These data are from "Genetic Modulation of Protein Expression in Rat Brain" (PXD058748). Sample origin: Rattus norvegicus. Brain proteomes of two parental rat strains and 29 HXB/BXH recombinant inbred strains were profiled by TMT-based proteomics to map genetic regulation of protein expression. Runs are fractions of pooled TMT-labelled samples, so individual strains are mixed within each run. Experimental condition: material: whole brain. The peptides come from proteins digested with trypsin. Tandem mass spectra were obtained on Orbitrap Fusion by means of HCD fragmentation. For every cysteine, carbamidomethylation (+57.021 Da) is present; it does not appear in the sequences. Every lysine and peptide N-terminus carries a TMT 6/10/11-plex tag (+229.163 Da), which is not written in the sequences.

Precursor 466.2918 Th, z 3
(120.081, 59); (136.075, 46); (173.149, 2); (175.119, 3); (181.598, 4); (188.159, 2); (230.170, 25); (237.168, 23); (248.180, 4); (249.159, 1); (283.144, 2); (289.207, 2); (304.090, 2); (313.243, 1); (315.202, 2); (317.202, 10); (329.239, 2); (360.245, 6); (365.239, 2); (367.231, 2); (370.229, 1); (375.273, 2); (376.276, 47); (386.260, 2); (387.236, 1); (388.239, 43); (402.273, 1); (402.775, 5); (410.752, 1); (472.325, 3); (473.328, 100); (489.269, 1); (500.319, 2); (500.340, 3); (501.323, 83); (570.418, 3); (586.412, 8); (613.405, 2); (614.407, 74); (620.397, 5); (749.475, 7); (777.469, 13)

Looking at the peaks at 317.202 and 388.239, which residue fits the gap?
Observed 71.037, residue mass 71.037, matched to alanine (A).

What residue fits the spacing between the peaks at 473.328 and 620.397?
The observed gap, 147.069, agrees with the residue mass of phenylalanine (F), 147.068.

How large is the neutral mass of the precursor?
Subtract 1.00728 from the m/z and multiply the result by 3: 1395.854 Da.

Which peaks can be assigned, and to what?
y1 at 376.276 | y2 at 473.328 | y2 2+ at 237.168 | y3 at 620.397 | b1 at 317.202 | b2 at 388.239 | b3 at 501.323 | b4 at 614.407 | b5 at 777.469 | b2-H2O at 370.229 | a1 at 289.207 | a2 at 360.245 | a4 at 586.412 | a5 at 749.475 | imm. F at 120.081 | imm. Y at 136.075 | tag ion at 230.170

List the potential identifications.
SAILYFPK (99%)